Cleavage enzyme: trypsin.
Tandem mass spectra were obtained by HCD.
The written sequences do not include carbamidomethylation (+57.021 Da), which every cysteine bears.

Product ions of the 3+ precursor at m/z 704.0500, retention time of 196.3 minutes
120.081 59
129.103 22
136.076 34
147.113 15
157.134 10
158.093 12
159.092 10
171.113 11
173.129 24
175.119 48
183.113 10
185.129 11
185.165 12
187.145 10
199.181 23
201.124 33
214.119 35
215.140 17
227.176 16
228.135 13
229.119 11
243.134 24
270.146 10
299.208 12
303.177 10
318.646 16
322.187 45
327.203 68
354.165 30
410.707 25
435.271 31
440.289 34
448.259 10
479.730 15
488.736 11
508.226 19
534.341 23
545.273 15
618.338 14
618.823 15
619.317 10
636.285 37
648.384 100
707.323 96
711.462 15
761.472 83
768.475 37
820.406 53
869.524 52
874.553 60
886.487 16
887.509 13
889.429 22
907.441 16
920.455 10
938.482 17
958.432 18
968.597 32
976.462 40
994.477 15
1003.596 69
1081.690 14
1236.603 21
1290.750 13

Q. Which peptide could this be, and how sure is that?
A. [+43.0058]-AQHQQALSSLELLNVLFR
Probability: 99%

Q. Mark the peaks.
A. 648.384: y5; 707.323: b6; 761.472: y6; 1003.596: y8; 327.203: int(LNV); 874.553: y7; 120.081: F immonium; 820.406: b7; 175.119: y1; 322.187: y2; 976.462: b9-H2O; 636.285: b5; 214.119: int(NV); 440.289: int(LLNV); 201.124: int(LS); 435.271: y3; 354.165: b6^2; 410.707: b7^2; 243.134: int(LE); 173.129: int(LS-CO); 534.341: y4; 199.181: int(LL-CO); 889.429: b8-H2O; 1236.603: b11; 508.226: b4; 215.140: int(LE-CO); 907.441: b8; 227.176: int(LL); 318.646: b5^2; 545.273: b10-H2O^2; 994.477: b9; 228.135: int(LN); 1290.750: y11; 158.093: y1-NH3; 185.129: int(AL); 488.736: b9-H2O^2; 157.134: int(AL-CO); 183.113: int(LS-H2O)

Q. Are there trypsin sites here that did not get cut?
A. No missed cleavages.

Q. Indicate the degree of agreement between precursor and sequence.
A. From the calculated m/z, 704.0516, an error of -2.3 ppm follows.